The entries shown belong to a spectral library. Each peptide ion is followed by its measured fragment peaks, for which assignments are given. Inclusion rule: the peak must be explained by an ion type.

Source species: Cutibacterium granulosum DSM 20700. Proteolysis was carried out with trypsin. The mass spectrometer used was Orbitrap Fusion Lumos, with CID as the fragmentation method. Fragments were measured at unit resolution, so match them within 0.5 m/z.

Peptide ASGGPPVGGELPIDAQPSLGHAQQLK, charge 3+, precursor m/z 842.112
539.99 14 y10²⁺
548.35 12 b7-H2O
566.41 39 b7
567.22 10 b7 isotope
587.34 7 y5
639.45 9 y12²⁺
724.47 14 y6
751.69 45 y22³⁺
781.44 11 y7 or a10
802.09 33 y15²⁺
858.80 13 y16²⁺
904.57 7 b11-H2O
922.67 25 b11
951.61 8 y18²⁺
969.44 10 b21²⁺
980.39 100 y19²⁺
1078.07 15 y21²⁺
1078.72 66 y10
1079.65 19 y10 isotope
1126.98 17 y22²⁺
1247.63 7 b14
1446.79 13 b16
1447.75 12 b16 isotope
Chance of being right: 99%

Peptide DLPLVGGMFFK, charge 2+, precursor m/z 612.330
201.15 3 a2
229.10 3 b2
326.23 2 b3
439.24 6 b4
440.26 1 b4 isotope
441.24 3 y3
498.49 100 y9²⁺
538.37 19 b5
539.36 4 b5 isotope
595.40 8 b6
596.38 1 b6 isotope
603.57 3 precursor-H2O²⁺
629.37 8 y5
630.35 2 y5 isotope
686.36 29 y6
687.36 10 y6 isotope
783.43 2 b8
784.39 1 b8 isotope
785.53 7 y7
786.47 2 y7 isotope
995.63 11 y9
996.60 6 y9 isotope
1077.65 3 b10
1078.69 1 b10 isotope
Chance of being right: 99%

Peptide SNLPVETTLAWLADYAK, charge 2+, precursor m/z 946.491
315.14 14 b3
381.16 21 y3
496.29 44 y4
511.34 14 b5
567.26 47 y5
640.33 9 b6
680.40 73 y6
741.44 10 b7
789.66 68 y14²⁺
842.41 20 b8
843.38 12 b8 isotope
866.50 100 y7
867.42 26 y7 isotope
919.55 17 y8-H2O
955.55 21 b9
1008.57 10 b10-H2O
1009.48 16 b10-NH3
1026.61 37 b10
1027.53 8 b10 isotope
1050.58 55 y9
1051.57 14 y9 isotope
1151.73 24 y10
1152.71 17 y10 isotope
1212.65 17 b11
1213.74 9 b11 isotope
1252.74 54 y11
1253.82 13 y11 isotope
1307.74 8 b12-H2O
1308.82 9 b12-NH3
1325.89 10 b12
1381.74 34 y12
1382.66 11 y12 isotope
1396.89 8 b13
1511.91 9 b14
1578.01 96 y14
1578.98 43 y14 isotope
Chance of being right: 90%

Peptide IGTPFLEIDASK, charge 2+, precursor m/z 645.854
272.18 7 b3
305.21 4 y3
420.21 2 y4
510.45 22 y9²⁺
533.34 3 y5
551.98 32 y10-H2O²⁺
560.93 7 y10²⁺
611.44 2 b6-H2O
629.42 3 b6
630.54 2 b6 isotope
636.98 100 precursor-H2O²⁺
662.31 4 y6
775.50 5 y7
922.52 3 y8
923.53 1 y8 isotope
986.64 3 b9
987.59 2 b9 isotope
1019.66 19 y9
1020.58 9 y9 isotope
Chance of being right: 99%

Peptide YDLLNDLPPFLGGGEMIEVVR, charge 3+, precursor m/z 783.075
373.33 4 y3
502.33 15 y4
580.42 12 y11²⁺
597.35 4 y5-H2O
615.47 14 y5
616.39 6 y5 isotope
651.57 3 b11²⁺
729.47 14 y6-NH3
734.46 5 b6
746.39 13 y6
751.18 100 y14²⁺
829.51 7 b7-H2O
830.45 27 b7-NH3
831.55 10 b7-NH3 isotope
847.49 72 b7
848.50 30 b7 isotope
867.15 6 b16²⁺
923.60 4 b17²⁺
932.55 6 y8
989.51 10 y9
990.67 4 y9 isotope
1046.64 11 y10
1047.55 8 y10 isotope
1188.62 8 b10
1189.61 5 b10 isotope
1301.70 5 b11
Chance of being right: 99%